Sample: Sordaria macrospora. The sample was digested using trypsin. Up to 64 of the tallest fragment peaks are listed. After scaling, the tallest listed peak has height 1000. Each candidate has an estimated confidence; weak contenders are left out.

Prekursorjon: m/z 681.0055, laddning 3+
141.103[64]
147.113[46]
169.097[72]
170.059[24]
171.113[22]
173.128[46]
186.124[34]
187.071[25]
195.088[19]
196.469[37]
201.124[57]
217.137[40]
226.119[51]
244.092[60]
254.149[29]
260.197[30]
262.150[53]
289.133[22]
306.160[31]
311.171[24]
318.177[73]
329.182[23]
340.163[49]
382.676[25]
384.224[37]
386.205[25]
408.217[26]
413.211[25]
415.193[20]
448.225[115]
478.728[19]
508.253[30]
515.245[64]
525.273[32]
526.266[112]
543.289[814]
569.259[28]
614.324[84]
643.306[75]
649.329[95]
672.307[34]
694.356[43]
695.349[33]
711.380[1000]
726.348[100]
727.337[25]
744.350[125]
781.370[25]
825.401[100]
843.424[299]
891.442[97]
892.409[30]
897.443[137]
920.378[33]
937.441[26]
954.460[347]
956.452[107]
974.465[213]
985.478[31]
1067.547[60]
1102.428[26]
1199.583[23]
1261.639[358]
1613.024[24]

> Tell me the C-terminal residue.
Lysine, written K.

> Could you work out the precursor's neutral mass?
By the relation M = (m/z − 1.00728) × 3, M is 2039.995 Da.

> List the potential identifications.
AGKEEGATVMLGGEPAPQNGK
How sure: 0.99

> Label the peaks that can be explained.
- 141.103: internal PA-CO
- 147.113: y1
- 169.097: internal PA
- 171.113: internal LG
- 173.128: internal TV-CO
- 186.124: y2-H2O
- 187.071: internal EG
- 201.124: internal TV
- 226.119: internal PQ
- 244.092: internal GGE
- 318.177: y3
- 329.182: internal GATV
- 340.163: internal PQN
- 386.205: b4
- 413.211: b9-H2O(2+)
- 478.728: b10-H2O(2+)
- 508.253: internal PAPQN
- 515.245: b5
- 525.273: y11-H2O(2+)
- 526.266: y5-NH3
- 543.289: y5
- 614.324: y6
- 643.306: b7
- 649.329: y13(2+)
- 694.356: y7-NH3
- 711.380: y7
- 726.348: b8-H2O
- 727.337: b8-NH3
- 744.350: b8
- 825.401: b9-H2O
- 843.424: b9
- 897.443: y9
- 937.441: y10-NH3
- 954.460: y10
- 956.452: b10-H2O
- 974.465: b10
- 985.478: y20(2+)
- 1067.547: y11

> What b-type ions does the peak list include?
b4, b5, b7, b8, b9 and b10.

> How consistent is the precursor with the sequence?
Theoretical m/z 681.0055; mass error 0.0 ppm.

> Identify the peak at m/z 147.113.
The ion at m/z 147.113 is y1, corresponding to the last residue (K), charge 1+.

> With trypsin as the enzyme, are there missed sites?
1 missed: after K3.